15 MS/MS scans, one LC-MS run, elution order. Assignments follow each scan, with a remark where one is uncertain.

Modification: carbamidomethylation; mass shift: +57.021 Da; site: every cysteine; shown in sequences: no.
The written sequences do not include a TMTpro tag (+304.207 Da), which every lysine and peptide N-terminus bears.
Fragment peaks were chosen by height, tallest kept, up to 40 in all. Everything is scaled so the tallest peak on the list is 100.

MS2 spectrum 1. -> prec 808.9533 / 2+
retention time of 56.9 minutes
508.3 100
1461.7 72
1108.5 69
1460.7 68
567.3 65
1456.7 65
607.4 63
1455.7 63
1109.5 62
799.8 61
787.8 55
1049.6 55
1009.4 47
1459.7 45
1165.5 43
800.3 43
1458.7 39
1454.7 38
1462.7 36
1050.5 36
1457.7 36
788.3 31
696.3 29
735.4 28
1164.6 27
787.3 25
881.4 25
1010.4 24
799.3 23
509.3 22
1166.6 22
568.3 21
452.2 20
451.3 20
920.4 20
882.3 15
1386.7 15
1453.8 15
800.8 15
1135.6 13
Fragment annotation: y1 = 451.3, y2 = 508.3, y3 = 607.4, y4 = 735.4, y6 = 920.4, y7 = 1049.6, y8 = 1164.6, b1 = 452.2, b2 = 567.3, b3 = 696.3, b5 = 881.4, b6 = 1009.4, b7 = 1108.5, b8 = 1165.5, parent-H2O++ = 799.3, y2 13C = 509.3, b2 13C = 568.3, b5 13C = 882.3, b6 13C = 1010.4, y7 13C = 1050.5, b8 13C = 1166.6
Match: FDENAQVGK as its M+1 isotope, strong

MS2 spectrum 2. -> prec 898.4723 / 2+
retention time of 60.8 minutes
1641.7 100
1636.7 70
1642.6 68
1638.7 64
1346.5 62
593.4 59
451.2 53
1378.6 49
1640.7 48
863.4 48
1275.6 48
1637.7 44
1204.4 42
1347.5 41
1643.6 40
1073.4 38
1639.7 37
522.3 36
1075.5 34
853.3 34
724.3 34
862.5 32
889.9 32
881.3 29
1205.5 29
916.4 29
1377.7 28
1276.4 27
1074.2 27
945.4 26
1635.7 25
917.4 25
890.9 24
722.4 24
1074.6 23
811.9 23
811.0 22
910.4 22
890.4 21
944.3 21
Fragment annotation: no assignments
Match: no reliable match

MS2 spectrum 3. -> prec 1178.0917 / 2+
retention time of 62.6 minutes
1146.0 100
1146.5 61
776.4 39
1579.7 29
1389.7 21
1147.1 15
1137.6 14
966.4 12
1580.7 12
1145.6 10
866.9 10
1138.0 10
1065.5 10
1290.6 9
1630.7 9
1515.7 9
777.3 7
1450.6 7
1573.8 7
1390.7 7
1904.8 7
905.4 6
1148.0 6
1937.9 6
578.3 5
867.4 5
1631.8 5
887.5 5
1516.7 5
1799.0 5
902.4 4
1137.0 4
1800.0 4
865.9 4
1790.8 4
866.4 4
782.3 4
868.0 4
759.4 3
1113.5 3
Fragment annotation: y4 = 776.4, y5 = 905.4, y6 = 1065.5, y9 = 1389.7, y11 = 1573.8, y12 = 1630.7, y14 = 1937.9, b2 = 578.3, b4 = 782.3, b6 = 966.4, b9 = 1290.6, b10 = 1450.6, b11 = 1579.7, b13 = 1790.8, b14 = 1904.8, y4-NH3 = 759.4, y5-H2O = 887.5, y4 13C = 777.3, y9 13C = 1390.7, b11 13C = 1580.7, y12 13C = 1631.8
Match: LCM[Oxidation]GPSPNLCEPNNK, very strong

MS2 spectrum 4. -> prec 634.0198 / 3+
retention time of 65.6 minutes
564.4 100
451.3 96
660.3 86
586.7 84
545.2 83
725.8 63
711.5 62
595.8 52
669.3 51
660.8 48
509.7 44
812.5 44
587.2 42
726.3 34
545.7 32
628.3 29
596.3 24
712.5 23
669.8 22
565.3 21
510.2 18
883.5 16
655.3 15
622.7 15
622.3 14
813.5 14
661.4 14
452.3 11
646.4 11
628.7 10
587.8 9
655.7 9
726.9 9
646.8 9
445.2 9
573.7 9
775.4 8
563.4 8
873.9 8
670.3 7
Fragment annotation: no assignments
Match: unknown

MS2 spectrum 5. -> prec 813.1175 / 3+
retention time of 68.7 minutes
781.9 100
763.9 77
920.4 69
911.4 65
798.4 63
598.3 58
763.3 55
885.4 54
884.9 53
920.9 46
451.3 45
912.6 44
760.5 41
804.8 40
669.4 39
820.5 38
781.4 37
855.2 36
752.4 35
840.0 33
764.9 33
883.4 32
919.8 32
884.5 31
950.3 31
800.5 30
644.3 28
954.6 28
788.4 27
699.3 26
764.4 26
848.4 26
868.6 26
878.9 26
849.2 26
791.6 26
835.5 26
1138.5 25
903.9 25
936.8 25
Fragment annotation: no assignments
Match: unknown

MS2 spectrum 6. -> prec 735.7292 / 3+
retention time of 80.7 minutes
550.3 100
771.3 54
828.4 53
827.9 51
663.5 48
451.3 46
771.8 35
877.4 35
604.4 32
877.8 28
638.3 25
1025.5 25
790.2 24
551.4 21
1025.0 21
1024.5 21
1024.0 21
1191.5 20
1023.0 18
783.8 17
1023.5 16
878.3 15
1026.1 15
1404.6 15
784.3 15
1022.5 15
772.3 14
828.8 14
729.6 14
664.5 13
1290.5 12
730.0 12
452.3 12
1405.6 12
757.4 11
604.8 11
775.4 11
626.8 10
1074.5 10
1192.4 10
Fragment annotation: no assignments
Match: unknown

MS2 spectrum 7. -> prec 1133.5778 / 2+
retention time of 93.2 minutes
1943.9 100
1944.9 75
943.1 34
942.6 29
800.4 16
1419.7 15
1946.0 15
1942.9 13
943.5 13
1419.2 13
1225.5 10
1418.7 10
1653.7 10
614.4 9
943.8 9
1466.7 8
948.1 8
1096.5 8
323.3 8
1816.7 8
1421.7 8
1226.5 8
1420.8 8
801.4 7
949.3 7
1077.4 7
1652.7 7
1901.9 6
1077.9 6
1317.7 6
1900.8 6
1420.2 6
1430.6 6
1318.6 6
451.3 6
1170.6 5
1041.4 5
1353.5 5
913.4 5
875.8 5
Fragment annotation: no assignments
Match: unassigned

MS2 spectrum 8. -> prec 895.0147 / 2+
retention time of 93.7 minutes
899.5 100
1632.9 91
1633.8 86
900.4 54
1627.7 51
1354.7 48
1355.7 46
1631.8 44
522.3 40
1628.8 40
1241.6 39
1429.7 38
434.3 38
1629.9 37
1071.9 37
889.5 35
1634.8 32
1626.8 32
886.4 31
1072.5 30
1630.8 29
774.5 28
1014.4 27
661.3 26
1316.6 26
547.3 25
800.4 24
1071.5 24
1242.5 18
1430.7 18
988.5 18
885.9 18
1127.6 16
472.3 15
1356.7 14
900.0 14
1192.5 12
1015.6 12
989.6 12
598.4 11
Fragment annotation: no assignments
Match: unknown

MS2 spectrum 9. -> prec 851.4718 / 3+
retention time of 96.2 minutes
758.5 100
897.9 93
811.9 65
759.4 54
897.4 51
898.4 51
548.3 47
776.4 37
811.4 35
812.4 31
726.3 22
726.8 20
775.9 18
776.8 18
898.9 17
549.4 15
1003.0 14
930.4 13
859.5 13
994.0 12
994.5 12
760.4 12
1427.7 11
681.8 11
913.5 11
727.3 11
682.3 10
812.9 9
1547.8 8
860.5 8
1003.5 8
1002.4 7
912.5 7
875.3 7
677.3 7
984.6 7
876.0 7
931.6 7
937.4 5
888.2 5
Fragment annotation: no assignments
Match: no peptide assigned

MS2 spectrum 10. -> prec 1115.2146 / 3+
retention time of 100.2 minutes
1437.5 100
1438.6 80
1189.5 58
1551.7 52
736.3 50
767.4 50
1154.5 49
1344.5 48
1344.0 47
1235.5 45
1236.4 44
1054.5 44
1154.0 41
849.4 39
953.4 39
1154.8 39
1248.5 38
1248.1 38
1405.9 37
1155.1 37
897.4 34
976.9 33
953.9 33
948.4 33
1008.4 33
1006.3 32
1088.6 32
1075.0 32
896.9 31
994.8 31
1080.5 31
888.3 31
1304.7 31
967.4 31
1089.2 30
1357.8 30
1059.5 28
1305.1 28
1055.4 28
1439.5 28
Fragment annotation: no assignments
Match: no peptide assigned

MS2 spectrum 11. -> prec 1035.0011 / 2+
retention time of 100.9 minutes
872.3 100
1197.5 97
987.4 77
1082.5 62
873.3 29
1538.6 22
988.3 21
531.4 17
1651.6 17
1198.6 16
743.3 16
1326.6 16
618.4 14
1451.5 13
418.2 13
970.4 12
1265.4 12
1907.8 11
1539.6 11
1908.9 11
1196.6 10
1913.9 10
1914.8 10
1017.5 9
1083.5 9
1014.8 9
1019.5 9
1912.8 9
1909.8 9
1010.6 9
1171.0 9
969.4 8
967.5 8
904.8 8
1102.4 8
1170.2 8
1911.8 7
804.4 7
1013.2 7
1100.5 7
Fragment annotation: no assignments
Match: unidentified

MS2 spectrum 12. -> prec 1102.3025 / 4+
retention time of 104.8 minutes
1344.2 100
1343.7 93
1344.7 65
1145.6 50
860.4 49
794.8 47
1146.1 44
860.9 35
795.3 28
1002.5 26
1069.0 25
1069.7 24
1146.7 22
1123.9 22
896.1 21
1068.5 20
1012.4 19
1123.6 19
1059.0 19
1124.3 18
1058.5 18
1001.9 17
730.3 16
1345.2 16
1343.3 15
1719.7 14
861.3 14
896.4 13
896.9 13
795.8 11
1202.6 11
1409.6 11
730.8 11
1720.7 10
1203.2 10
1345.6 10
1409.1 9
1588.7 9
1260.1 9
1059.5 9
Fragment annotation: no assignments
Match: no reliable match

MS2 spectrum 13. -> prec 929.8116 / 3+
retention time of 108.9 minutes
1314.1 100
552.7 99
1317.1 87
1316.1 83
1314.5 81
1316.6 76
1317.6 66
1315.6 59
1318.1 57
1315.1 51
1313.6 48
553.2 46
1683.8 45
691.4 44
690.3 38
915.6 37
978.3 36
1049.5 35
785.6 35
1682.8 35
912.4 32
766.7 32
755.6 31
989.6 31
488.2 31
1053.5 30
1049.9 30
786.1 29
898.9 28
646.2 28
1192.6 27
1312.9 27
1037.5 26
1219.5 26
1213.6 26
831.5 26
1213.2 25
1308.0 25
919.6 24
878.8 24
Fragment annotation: no assignments
Match: not identified

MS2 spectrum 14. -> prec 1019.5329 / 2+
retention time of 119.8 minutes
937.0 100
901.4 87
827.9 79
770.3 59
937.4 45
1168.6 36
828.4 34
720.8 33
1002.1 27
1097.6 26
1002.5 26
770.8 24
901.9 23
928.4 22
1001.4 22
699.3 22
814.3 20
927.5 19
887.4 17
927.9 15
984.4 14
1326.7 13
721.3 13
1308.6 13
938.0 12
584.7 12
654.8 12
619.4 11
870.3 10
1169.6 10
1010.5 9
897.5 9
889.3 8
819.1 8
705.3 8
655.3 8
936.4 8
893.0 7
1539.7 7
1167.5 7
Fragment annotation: no assignments
Match: no reliable match

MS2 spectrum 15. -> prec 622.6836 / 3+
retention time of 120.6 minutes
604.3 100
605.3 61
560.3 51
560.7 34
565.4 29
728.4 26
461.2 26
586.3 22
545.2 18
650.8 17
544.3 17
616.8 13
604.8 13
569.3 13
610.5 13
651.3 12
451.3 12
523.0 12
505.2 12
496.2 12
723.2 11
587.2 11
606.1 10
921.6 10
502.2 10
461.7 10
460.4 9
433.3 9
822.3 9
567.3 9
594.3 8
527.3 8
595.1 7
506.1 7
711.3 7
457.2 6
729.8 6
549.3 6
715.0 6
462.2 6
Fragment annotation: no assignments
Match: no confident match

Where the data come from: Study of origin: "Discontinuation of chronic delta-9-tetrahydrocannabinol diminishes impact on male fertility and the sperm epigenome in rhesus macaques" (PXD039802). This sample is of Macaca mulatta origin. Adult male rhesus macaques consumed daily THC edibles with stepwise dose increases, then stopped THC; each animal served as its own control. Seminal fluid was sampled before THC, at moderate and heavy THC doses, and after discontinuation, and compared by TMT quantitative proteomics. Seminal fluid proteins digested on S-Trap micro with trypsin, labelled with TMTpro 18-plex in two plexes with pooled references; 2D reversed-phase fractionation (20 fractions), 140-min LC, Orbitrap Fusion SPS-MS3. The sample: run type: fraction series; material: seminal fluid; mixed conditions: pre-THC, moderate THC, heavy THC and post-discontinuation samples plus pooled reference. Proteins were proteolysed with trypsin. Instrument = Orbitrap Fusion. Expect fragment mass errors of up to 0.5 m/z.